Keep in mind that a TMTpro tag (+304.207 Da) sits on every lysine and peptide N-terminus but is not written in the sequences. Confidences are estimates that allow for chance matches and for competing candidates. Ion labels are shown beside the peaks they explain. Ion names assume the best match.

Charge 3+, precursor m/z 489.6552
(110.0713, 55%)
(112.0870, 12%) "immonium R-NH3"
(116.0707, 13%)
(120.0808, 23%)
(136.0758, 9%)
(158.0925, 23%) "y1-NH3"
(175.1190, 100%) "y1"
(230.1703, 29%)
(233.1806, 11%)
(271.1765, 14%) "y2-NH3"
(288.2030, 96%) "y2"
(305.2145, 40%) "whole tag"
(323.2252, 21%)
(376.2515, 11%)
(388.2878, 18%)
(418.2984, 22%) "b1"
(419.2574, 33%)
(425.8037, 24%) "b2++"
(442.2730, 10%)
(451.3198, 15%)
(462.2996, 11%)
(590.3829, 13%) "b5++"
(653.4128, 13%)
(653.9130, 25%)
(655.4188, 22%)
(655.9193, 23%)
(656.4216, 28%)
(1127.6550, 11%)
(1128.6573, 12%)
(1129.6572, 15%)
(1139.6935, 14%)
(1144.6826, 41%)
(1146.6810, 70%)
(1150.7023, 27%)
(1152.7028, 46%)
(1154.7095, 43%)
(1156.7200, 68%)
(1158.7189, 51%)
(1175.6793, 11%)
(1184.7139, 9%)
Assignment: LKVTELR, very likely, 95%
Modified residues: only the fixed ones | Theoretical neutral mass: 1465.9477 Da | Intensity explained: 30% | Bond coverage: 4 of 6 | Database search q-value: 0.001 | Measured neutral mass: 1465.944 Da

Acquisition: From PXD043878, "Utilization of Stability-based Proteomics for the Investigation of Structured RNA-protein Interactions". The sample was prepared from Homo sapiens. Conditions of this sample: strain: LNCaP; material: nuclear lysate. The protease here was trypsin. Fragment spectra were generated by HCD and measured on Orbitrap Exploris 480.